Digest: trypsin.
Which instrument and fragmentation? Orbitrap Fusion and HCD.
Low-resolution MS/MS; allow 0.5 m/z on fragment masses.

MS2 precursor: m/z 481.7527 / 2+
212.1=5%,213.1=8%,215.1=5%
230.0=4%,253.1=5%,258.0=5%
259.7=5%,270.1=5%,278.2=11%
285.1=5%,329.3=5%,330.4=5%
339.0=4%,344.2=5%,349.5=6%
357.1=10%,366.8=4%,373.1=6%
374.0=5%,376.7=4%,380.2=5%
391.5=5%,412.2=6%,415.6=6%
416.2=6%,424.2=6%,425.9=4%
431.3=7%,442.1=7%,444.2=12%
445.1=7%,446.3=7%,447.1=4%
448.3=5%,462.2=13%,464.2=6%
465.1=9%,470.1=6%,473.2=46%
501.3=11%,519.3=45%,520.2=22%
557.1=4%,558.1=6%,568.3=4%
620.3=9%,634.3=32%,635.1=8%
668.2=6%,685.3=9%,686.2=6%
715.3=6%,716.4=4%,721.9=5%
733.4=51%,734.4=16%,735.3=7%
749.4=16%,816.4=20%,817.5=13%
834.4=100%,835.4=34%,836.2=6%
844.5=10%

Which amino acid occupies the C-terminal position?
K, that is, lysine.

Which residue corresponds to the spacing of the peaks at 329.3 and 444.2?
Observed 114.9, residue mass 115.0, matched to aspartate (D).

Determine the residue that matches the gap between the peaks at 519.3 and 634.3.
The spacing comes out at 115.0. That corresponds to aspartate (D), residue mass 115.0.

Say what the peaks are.
y2 +MK at 278.2, y4 +PS at 462.2, y5 +G at 519.3, y6 +D at 634.3, y7 +V at 733.4, y8 +T at 834.4, b3 +KTV at 329.3, b4 +D at 444.2, b5 +G at 501.3, b7 +PS at 685.3, b8 +M at 816.4, y7-H2O at 715.3, b2-H2O at 212.1, b2-NH3 at 213.1, b7-NH3 at 668.2, a4 at 416.2, parent-H2O²⁺ at 473.2, y6 M+1 at 635.1, y7 M+1 at 734.4, b8 M+1 at 817.5, y8 M+1 at 835.4

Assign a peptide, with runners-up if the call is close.
KTVDGPSMK [almost certain, 99%]

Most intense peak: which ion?
The peak at m/z 834.4 is the ion y8, which here means the last 8 residues (TVDGPSMK), charge 1+.

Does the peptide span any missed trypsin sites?
1 skipped, after K1.